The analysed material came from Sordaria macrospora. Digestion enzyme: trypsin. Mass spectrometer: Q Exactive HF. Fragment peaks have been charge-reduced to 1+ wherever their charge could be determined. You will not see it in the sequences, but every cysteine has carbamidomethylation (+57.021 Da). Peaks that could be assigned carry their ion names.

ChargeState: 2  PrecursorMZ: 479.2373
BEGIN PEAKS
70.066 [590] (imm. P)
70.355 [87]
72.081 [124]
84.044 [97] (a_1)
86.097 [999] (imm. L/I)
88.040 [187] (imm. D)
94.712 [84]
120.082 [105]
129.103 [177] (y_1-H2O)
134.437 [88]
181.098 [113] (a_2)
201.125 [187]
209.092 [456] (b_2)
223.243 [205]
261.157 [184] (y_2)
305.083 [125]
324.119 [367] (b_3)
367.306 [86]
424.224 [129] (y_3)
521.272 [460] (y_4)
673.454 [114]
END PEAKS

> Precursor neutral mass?
Applying (m/z − 1.00728) × 2 yields 956.460 Da.

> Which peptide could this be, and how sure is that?
(-17.03)-QPDLPYNK
Certainty: confident

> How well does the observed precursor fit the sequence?
Compared with the calculated m/z (479.2374), the error amounts to -0.3 ppm.

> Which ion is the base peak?
The ion imm. L/I accounts for m/z 86.097: the immonium ion of leucine or isoleucine.

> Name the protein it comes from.
ribose-phosphate diphosphokinase (SMACR_02469, A0A8S8ZNB0), residues 102 to 109.